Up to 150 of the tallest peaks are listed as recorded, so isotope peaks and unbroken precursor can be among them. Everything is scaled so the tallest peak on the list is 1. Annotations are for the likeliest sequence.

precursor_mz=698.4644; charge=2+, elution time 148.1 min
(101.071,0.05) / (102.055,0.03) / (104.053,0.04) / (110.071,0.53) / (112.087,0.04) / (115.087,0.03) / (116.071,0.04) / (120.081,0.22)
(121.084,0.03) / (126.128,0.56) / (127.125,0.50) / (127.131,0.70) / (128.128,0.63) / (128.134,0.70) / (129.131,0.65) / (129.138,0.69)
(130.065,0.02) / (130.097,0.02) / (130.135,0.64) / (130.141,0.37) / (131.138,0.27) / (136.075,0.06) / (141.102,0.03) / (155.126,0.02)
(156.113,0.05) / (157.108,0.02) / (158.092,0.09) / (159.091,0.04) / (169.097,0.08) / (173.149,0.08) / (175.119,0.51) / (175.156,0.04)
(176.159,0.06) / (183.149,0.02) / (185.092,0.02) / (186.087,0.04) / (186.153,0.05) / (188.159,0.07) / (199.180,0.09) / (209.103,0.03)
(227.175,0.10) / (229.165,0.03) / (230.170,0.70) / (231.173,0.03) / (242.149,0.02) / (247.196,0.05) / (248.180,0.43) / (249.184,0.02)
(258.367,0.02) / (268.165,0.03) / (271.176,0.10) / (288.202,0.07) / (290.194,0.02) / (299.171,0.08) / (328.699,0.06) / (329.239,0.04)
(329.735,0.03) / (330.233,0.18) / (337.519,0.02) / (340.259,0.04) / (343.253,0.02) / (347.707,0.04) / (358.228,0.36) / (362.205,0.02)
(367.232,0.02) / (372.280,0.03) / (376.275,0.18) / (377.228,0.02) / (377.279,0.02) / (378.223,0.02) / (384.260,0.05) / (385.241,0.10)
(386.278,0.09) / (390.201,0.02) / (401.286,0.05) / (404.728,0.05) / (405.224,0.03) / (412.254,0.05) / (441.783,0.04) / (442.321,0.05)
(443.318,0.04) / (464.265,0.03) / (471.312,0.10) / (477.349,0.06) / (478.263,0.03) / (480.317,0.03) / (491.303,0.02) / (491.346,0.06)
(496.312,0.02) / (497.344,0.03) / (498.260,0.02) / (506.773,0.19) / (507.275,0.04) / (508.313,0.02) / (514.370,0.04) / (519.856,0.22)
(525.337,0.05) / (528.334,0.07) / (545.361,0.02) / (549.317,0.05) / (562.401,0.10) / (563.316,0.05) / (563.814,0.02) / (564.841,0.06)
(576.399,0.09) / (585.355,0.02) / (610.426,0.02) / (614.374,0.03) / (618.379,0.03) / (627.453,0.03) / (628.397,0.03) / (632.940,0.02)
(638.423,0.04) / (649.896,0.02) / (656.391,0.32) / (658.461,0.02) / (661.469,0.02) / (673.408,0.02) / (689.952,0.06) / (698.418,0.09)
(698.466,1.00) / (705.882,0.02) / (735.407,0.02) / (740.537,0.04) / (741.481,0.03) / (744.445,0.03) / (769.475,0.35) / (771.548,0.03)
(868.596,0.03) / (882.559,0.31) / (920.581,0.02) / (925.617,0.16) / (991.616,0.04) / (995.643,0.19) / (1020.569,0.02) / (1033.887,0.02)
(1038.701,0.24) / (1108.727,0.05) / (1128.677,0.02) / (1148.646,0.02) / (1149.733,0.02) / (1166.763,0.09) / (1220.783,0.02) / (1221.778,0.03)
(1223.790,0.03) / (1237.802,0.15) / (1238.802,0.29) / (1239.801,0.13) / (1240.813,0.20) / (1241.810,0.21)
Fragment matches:
175.119,y1 +R
288.202,y2 +L
401.286,y3 +L
514.370,y4 +L
627.453,y5 +L
740.537,y6 +L
868.596,y7 +Q
925.617,y8 +G
1038.701,y9 +L
519.856,y9^2
358.228,b1 +(+229.16)-Q
471.312,b2 +L
528.334,b3 +G
656.391,b4 +Q
769.475,b5 +L
882.559,b6 +L
995.643,b7 +L
1108.727,b8 +L
157.108,y1-H2O
158.092,y1-NH3
271.176,y2-NH3
384.260,y3-NH3
497.344,y4-NH3
610.426,y5-NH3
330.233,a1
443.318,a2
628.397,a4
741.481,a5
689.952,parent-NH3^2
698.466,parent^2
299.171,internal LGQ
340.259,internal LLL
412.254,internal LGQL
101.071,imm Q
112.087,imm R-NH3
230.170,tag ion
126.128,reporter ion
127.125,reporter ion
127.131,reporter ion
128.128,reporter ion
128.134,reporter ion
129.131,reporter ion
129.138,reporter ion
130.135,reporter ion
130.141,reporter ion
131.138,reporter ion
231.173,tag ion M+1
Sequence: (+229.16)-QLGQLLLLLR
Confidence: 0.99
Modifications: a TMT 6/10/11-plex tag on the N-terminus | Molecular formula: C62[13C]4H119N16[15N]O15 | Monoisotopic mass: 1394.9176 Da | Cleavages seen: 9 of 9 | Measured neutral mass: 1394.914 Da

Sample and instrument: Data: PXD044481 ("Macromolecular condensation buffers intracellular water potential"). Sample source (organism): Mus musculus. Sample conditions: material: primary lung fibroblasts; tmt channels: control, hypoosmotic, hyperosmotic, low temperature, high temperature (duplicates) mixed in one run. Proteins were subjected to digestion with trypsin. Spectra were acquired by HCD fragmentation; the instrument was Q Exactive.